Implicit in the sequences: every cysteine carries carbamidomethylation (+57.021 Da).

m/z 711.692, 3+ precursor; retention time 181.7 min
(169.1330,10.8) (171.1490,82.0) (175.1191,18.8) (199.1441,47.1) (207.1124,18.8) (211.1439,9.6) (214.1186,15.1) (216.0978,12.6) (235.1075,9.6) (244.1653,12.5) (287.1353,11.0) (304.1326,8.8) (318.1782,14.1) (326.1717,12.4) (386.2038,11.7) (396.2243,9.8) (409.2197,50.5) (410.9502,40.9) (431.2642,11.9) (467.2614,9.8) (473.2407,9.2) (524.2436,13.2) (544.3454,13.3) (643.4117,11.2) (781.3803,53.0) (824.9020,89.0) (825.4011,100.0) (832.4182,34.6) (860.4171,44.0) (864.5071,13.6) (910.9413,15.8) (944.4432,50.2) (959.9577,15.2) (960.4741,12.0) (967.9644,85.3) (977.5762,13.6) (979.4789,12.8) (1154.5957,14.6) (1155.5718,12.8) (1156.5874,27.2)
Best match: VVNTAPVEFPLYASVDAYR with a sodium ion in place of a proton (+21.982 Da) (unlocalised), very likely
Observed mass: 2132.054 Da
Annotated peaks:
* 825.4011 = y14 2+ M+1
* 824.9020 = y14 2+
* 967.9644 = y17 2+
* 171.1490 = a2
* 781.3803 = y7
* 409.2197 = y3
* 944.4432 = y8
* 199.1441 = b2
* 860.4171 = y15 2+
* 832.4182 = b8
* 175.1191 = y1
* 207.1124 = int(YA-CO)
* 910.9413 = y16 2+
* 214.1186 = int(VN)
* 1154.5957 = y10
* 524.2436 = y4
* 979.4789 = b9
* 216.0978 = int(NT)
* 386.2038 = int(VNTA)
* 287.1353 = int(NTA)
* 396.2243 = b4-H2O
* 467.2614 = b5-H2O
* 235.1075 = int(YA)
* 211.1439 = int(PL)

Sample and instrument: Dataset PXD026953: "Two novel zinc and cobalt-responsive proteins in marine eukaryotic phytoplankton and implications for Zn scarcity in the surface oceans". Sample details: organism: Thalassiosira pseudonana; strain: CCMP1335; material: whole cells; treatment: zinc added (no cobalt); time: log phase; medium: EDTA-buffered trace metal seawater medium. Peptides were produced with trypsin as the protease. The instrument was Q Exactive.